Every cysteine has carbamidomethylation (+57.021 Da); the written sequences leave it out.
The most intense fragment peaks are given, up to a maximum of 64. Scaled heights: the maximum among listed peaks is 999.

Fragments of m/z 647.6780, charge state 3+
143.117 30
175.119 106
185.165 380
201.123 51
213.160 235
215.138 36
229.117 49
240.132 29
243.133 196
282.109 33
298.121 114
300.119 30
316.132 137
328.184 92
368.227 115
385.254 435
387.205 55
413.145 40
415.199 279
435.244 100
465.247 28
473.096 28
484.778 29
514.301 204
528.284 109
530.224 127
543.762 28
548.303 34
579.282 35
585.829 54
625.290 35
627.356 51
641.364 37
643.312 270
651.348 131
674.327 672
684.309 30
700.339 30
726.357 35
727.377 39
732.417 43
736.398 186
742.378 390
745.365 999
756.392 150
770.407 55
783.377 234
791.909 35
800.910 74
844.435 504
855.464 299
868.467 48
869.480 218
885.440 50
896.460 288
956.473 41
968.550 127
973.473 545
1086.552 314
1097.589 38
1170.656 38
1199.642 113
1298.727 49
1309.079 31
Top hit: VLDPSMVILEVACEPIR
ID confidence: 99%
Mass error: +0.5 ppm | Backbone bonds with an ion: 12 of 16 | Taxon: Homo sapiens | Order taken from the database: V1-L2, P4-M6, P15-I16
Assignments:
175.119: y1
185.165: a2
201.123: LD-28 internal
213.160: b2
215.138: LE-28 internal
229.117: LD internal
243.133: LE internal
282.109: DPS-18 internal
298.121: PSM-18 internal
300.119: DPS internal
316.132: PSM internal
328.184: b3
368.227: y3-17
385.254: y3
415.199: PSMV internal
514.301: y4
528.284: PSMVI internal
641.364: PSMVIL internal
643.312: b6
674.327: y5
742.378: b7
745.365: y6
844.435: y7
855.464: b8
968.550: b9
973.473: y8
1086.552: y9
1097.589: b10
1199.642: y10
1298.727: y11

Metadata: Source organism: Homo sapiens. Sample conditions: strain: K562; treatment: none (nuclear proteome); extract: nuclear extract, FASP digest; method: label-free, SAX fractionation; fraction: SAX pH 3. Enzyme used for proteolysis: trypsin. Tandem mass spectra were obtained by HCD.